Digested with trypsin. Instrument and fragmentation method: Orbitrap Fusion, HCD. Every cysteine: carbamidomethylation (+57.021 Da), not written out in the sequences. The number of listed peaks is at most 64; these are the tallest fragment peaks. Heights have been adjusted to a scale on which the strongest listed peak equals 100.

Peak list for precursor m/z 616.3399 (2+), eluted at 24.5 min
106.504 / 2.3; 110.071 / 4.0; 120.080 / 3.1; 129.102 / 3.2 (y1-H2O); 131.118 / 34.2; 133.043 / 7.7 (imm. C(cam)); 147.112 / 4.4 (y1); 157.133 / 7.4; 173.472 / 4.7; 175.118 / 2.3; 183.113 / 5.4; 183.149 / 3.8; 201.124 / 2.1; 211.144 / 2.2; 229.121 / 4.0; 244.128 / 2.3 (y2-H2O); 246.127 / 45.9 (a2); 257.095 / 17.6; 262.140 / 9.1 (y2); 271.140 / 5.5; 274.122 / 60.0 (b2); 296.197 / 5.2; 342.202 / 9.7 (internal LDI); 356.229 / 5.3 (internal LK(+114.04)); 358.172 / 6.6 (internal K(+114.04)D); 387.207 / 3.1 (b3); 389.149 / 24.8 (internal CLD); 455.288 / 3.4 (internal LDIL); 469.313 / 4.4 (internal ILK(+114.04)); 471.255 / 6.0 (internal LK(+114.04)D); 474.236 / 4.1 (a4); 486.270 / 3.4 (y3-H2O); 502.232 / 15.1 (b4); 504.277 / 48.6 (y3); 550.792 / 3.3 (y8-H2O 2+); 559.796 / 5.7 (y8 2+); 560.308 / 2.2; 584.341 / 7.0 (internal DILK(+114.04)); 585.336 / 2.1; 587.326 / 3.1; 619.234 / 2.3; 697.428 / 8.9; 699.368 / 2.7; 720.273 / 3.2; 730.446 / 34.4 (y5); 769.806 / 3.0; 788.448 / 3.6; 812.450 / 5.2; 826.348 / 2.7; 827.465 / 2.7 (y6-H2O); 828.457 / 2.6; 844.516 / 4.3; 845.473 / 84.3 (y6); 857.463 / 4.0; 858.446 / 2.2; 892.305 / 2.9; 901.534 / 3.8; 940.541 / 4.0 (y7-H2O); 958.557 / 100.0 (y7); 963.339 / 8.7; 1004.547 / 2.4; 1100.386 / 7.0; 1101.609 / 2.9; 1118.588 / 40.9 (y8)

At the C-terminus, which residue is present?
K, that is, lysine.

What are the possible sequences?
ICLDILK(+114.04)DK 0.99